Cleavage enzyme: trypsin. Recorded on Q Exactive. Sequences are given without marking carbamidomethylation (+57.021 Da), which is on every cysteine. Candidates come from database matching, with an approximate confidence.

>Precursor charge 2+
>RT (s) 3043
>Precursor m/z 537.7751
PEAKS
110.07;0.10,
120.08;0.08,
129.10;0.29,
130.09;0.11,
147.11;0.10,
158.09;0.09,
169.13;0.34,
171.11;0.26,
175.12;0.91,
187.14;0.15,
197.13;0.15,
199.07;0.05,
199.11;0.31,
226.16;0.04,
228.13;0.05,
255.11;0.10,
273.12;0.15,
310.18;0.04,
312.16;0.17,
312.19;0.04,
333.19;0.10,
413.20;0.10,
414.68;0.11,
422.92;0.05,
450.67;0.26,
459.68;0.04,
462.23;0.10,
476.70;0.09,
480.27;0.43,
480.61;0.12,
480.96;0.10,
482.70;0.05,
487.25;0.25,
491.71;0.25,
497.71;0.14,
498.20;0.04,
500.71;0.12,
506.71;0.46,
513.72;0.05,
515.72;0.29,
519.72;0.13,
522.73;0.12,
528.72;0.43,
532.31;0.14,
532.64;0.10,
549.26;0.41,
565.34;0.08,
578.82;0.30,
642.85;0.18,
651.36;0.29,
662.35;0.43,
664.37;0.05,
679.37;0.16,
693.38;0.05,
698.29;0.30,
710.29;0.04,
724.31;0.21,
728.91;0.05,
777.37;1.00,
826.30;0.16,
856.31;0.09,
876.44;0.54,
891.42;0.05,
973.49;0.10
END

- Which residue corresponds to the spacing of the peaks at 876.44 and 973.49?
  Observed difference: 97.05. Matching residue: proline (P). Residue mass: 97.05.

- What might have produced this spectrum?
  TPVDLSEASR [99%]

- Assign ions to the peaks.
  m/z 175.12: y1
m/z 333.19: y3
m/z 462.23: y4
m/z 549.26: y5
m/z 662.35: y6
m/z 777.37: y7
m/z 876.44: y8
m/z 973.49: y9
m/z 487.25: y9++
m/z 199.11: b2
m/z 413.20: b4
m/z 158.09: y1-NH3
m/z 171.11: a2
m/z 312.16: int PVD

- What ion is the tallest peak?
  m/z 777.37 is labelled y7, which refers to the last 7 residues (DLSEASR), charge 1+.

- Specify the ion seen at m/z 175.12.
  The ion y1 accounts for m/z 175.12: the last residue (R), charge 1+.

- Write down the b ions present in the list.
  b2 and b4.

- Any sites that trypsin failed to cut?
  No site was missed.